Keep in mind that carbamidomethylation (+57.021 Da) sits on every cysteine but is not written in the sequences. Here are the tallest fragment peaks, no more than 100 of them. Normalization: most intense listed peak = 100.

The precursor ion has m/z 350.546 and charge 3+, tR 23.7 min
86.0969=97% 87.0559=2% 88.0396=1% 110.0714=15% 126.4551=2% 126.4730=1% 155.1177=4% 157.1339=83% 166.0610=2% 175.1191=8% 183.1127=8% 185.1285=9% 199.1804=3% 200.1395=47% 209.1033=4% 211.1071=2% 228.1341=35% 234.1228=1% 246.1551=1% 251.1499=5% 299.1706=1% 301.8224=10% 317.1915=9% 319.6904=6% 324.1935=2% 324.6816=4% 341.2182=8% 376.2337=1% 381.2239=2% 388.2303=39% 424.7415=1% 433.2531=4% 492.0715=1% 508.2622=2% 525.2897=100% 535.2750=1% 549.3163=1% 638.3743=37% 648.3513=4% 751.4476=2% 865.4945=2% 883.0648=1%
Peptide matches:
1) AINLIHAAAR, probability 99%
Elemental formula: C46H80N16O12; Calculated mass: 1048.6142 Da; Intensity explained: 91%; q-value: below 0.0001
Fragment annotation: 86.0969: imm L/I, 87.0559: imm N, 110.0714: imm H, 157.1339: a2, 175.1191: y1, 185.1285: b2, 200.1395: int(IN-CO), 209.1033: int(HA), 228.1341: int(IN), 246.1551: y2, 251.1499: int(IH), 299.1706: b3, 317.1915: y3, 319.6904: y6(2+), 341.2182: int(INL), 376.2337: y7(2+), 388.2303: y4, 424.7415: y8-NH3(2+), 433.2531: y8(2+), 508.2622: y5-NH3, 525.2897: y5, 638.3743: y6, 865.4945: y8

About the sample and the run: Origin (species): Sordaria macrospora. Sample details: strain: R19027 (wild type); genotype: wild type; genome: PRJNA391581; material: mycelium; time: 7 days; medium: BMM liquid medium; method: trypsin digestion, pH 8. Digestion protease: trypsin.